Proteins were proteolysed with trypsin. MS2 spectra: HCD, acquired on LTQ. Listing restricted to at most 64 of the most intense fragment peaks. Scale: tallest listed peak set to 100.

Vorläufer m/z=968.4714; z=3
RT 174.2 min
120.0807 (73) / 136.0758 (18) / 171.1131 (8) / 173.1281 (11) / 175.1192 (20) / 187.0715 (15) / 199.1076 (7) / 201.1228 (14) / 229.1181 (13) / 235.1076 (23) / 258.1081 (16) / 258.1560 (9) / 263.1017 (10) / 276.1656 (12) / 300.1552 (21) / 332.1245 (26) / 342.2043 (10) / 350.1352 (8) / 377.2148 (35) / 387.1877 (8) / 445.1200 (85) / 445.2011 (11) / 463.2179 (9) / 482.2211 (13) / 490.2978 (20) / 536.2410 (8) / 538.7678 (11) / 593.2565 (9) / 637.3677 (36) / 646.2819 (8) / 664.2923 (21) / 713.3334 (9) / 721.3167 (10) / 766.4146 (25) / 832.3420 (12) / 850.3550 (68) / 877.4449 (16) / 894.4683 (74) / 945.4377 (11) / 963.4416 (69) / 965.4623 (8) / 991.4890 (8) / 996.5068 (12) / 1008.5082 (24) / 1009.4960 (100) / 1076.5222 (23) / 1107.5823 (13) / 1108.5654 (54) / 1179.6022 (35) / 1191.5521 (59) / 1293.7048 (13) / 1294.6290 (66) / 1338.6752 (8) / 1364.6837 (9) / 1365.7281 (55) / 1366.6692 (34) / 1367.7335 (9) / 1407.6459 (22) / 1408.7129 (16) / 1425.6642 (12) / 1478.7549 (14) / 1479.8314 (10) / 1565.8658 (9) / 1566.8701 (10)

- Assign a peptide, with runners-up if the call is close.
  - TPSSYGAGELLDFSLADAVN[+0.9840]QEFLTTR, 0.98

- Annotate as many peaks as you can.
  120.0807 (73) Imm-F / 136.0758 (18) Imm-Y / 171.1131 (8) a2+ / 173.1281 (11) internal SL-CO / 175.1192 (20) y1+ / 187.0715 (15) internal GE / 199.1076 (7) b2+ / 201.1228 (14) internal SL / 229.1181 (13) internal LD / 235.1076 (23) internal FS / 258.1081 (16) internal QE / 258.1560 (9) y2-H2O+ / 263.1017 (10) internal DF / 276.1656 (12) y2+ / 300.1552 (21) internal GEL / 332.1245 (26) internal DFS-H2O / 342.2043 (10) internal LLD / 350.1352 (8) internal DFS / 377.2148 (35) y3+ / 387.1877 (8) internal SLAD / 445.1200 (85) ? / 445.2011 (11) ? / 463.2179 (9) internal LDFS / 482.2211 (13) ? / 490.2978 (20) y4+ / 536.2410 (8) b5+ / 538.7678 (11) ? / 593.2565 (9) b6+ / 637.3677 (36) y5+ / 646.2819 (8) b7-H2O+ / 664.2923 (21) b7+ / 713.3334 (9) ? / 721.3167 (10) b8+ / 766.4146 (25) y6+ / 832.3420 (12) b9-H2O+ / 850.3550 (68) b9+ / 877.4449 (16) y7-NH3+ / 894.4683 (74) y7+ / 945.4377 (11) b10-H2O+ / 963.4416 (69) b10+ / 965.4623 (8) ? / 991.4890 (8) y8-H2O+ / 996.5068 (12) ? / 1008.5082 (24) ? / 1009.4960 (100) y8+ / 1076.5222 (23) b11+ / 1107.5823 (13) ? / 1108.5654 (54) y9+ / 1179.6022 (35) y10+ / 1191.5521 (59) b12+ / 1293.7048 (13) ? / 1294.6290 (66) y11+ / 1338.6752 (8) ? / 1364.6837 (9) ? / 1365.7281 (55) ? / 1366.6692 (34) ? / 1367.7335 (9) ? / 1407.6459 (22) b14-H2O+ / 1408.7129 (16) ? / 1425.6642 (12) b14+ / 1478.7549 (14) y13+ / 1479.8314 (10) ? / 1565.8658 (9) ? / 1566.8701 (10) ?